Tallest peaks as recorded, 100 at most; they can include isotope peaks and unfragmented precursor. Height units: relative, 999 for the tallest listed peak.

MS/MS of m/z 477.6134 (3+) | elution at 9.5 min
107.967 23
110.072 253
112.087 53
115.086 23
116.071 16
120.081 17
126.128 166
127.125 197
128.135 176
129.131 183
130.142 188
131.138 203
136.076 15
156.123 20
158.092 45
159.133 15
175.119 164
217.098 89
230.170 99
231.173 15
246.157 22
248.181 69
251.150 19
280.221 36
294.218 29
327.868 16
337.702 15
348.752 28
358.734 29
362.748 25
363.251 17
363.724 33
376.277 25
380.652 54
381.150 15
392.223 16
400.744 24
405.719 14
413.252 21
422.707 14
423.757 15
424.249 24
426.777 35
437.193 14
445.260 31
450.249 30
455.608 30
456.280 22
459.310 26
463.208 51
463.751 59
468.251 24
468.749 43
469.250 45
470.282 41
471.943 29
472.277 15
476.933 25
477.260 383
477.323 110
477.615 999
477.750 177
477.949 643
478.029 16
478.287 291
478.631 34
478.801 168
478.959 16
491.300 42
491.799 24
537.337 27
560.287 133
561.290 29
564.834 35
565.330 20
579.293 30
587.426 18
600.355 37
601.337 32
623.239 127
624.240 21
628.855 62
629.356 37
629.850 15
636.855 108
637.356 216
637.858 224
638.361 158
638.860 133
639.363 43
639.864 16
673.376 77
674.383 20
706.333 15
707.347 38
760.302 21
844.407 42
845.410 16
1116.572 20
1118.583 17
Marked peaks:
- H immonium, 110.072
- R-NH3 immonium, 112.087
- F immonium, 120.081
- reporter ion, 126.128
- reporter ion, 127.125
- reporter ion, 128.135
- reporter ion, 129.131
- reporter ion, 130.142
- reporter ion, 131.138
- y1-NH3, 158.092
- y1, 175.119
- intact tag, 230.170
- intact tag 13C, 231.173
- b1^2, 294.218
- b2^2, 362.748
- b2^2 13C, 363.251
- y7^2, 422.707
- b3^2, 426.777
- y4, 450.249
- prec-NH3^3, 471.943
- prec-NH3^3 13C, 472.277
- prec^3, 477.615
- prec^3 13C, 477.949
- prec^3 13C2, 478.287
- b4^2, 491.300
- b4^2 13C, 491.799
- b5^2, 564.834
- y5, 579.293
- b1, 587.426
- b6^2, 600.355
- b7^2, 628.855
- b7^2 13C, 629.356
- y6, 707.347
- y7, 844.407
- y7 13C, 845.410
Possible sequences:
#1 (tmt)-K(tmt)HQEFAGR (99%)
PTMs: a TMT 6/10/11-plex tag on the N-terminus and a TMT 6/10/11-plex tag on K1 | Calculated mass: 1429.8196 Da | Error: -0.8 ppm | Matched intensity: 55% | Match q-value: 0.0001 | Source protein: Integrator complex subunit 13 (Ints13, A0A8I5ZWB2) | Protein's organism: Rattus norvegicus | Observed mass: 1429.818 Da
Further peaks fit a co-eluting peptide: (tmt)-SQDLHC(cam)GAC(cam)R, charge 3, m/z 478.23; its peaks: b2 445.260, y4 463.208, b3 560.287, y5 623.239, b4 673.376, y6 760.302

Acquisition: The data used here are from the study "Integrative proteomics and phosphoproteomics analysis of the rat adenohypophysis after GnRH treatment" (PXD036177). Source organism: Rattus norvegicus. Sample details: material: adenohypophysis; multiplexed conditions: negative control and GnRH (gonadorelin) treated. Cleaved with trypsin. Instrument: Q Exactive HF (fragmentation by HCD).